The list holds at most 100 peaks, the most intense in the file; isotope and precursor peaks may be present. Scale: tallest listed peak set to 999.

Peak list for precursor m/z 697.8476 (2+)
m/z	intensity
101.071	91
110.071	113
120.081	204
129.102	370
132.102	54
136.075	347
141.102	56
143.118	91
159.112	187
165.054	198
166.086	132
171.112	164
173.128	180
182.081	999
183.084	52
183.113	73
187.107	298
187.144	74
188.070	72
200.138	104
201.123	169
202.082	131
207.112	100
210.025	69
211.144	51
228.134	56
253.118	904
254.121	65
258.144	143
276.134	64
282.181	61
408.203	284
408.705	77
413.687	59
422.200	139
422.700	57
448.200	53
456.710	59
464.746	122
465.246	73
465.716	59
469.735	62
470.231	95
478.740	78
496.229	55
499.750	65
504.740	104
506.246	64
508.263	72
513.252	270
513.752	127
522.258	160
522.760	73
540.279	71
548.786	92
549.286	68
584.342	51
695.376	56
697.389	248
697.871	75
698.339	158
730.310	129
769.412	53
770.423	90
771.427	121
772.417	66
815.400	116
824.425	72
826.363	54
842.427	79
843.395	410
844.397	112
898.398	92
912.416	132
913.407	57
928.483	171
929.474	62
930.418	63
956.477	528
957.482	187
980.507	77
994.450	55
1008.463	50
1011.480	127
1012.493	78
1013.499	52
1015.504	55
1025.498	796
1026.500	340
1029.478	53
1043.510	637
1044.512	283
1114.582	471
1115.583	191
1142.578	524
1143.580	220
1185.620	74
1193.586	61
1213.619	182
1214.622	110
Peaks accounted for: 182.081 (y1 +Y) | 253.118 (y2 +A) | 202.082 (b2 +SN) | 730.310 (b6) | 843.395 (b7 +L) | 422.200 (b7 2+) | 956.477 (b8 +L) | 478.740 (b8 2+) | 1043.510 (b9 +S) | 522.258 (b9 2+) | 1142.578 (b10 +V) | 1213.619 (b11 +A) | 826.363 (b7-NH3) | 413.687 (b7-NH3 2+) | 469.735 (b8-H2O 2+) | 470.231 (b8-NH3 2+) | 1025.498 (b9-H2O) | 513.252 (b9-H2O 2+) | 815.400 (a7) | 928.483 (a8) | 1114.582 (a10) | 1185.620 (a11) | 143.118 (internal VA-CO) | 159.112 (internal SV-CO) | 171.112 (internal VA) | 173.128 (internal LS-CO) | 183.113 (internal LS-H2O) | 187.107 (internal SV) | 200.138 (internal NL-CO) | 201.123 (internal LS) | 228.134 (internal NL) | 258.144 (internal SVA) | 136.075 (immonium Y) | 183.084 (y1 isotope) | 254.121 (y2 isotope) | 422.700 (b7 2+ isotope) | 513.752 (b9-H2O 2+ isotope) | 522.760 (b9 2+ isotope) | 844.397 (b7 isotope) | 957.482 (b8 isotope) | 1026.500 (b9-H2O isotope) | 1044.512 (b9 isotope) | 1115.583 (a10 isotope) | 1143.580 (b10 isotope) | 1214.622 (b11 isotope)
Sequence: SNEERNLLSVAY
Certainty: 99%
Error: -2.2 ppm
Matched intensity: 68%
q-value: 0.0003
Precursor neutral mass: 1393.681 Da
Order taken from the database: S1-N2, E3-N6

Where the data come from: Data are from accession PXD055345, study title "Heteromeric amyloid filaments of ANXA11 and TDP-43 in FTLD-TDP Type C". The origin of the sample is Homo sapiens. Proteins were digested with chymotrypsin. Instrument: Q Exactive Plus, HCD.